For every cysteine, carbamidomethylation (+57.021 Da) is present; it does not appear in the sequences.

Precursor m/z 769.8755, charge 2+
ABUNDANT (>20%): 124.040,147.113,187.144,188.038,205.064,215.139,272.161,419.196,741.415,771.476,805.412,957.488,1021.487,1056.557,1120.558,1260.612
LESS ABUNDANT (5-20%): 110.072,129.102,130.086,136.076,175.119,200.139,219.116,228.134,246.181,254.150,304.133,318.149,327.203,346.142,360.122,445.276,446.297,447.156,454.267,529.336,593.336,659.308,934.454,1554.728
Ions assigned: {"147.113": "y1+ +K", "246.181": "y2+ +V", "446.297": "y4+ +SI", "593.336": "y5+ +M(ox)", "805.412": "y7+ +PD", "934.454": "y8+ +E", "1021.487": "y9+ +S", "1120.558": "y10+ +V", "215.139": "b2+ +TL", "272.161": "b3+ +G", "419.196": "b4+ +M(ox)", "129.102": "y1-H2O+", "130.086": "y1-NH3+", "529.336": "y5-CH4SO+", "741.415": "y7-CH4SO+", "957.488": "y9-CH4SO+", "1056.557": "y10-CH4SO+", "1260.612": "y12-CH4SO+", "254.150": "b3-H2O+", "454.267": "b5-CH4SO+", "187.144": "a2+", "205.064": "internal GM(ox)", "304.133": "internal GM(ox)V", "318.149": "internal LGM(ox)", "360.122": "internal PDM(ox)", "447.156": "internal PDM(ox)S", "659.308": "internal PDM(ox)SIV"}
Rank 1: TLGM(ox)VSEPDM(ox)SIVK
Confidence in the match: confident
Not ruled out: nothing close
Mods: oxidation on M4 and oxidation on M10
Elemental formula: C64H111N15O24S2
Matched intensity: 78%
Bond coverage: 10 of 13
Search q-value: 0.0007
Neutral mass: 1537.736 Da
Order not shown by the fragments: T1-L2, P8-D9, S11-I12

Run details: The study covers Spodoptera frugiperda and Trichoplusia ni. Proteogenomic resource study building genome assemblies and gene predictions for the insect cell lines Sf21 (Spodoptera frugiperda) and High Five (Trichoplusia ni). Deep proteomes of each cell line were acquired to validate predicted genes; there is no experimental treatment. Experimental condition: strain: Sf21; material: cells; extract: tryptic peptides, high pH reversed-phase prefractionated; method: MaxQuant Andromeda peak list, HCD FTMS. Protease: trypsin. The software merged each recognised isotope cluster into one peak at charge 1.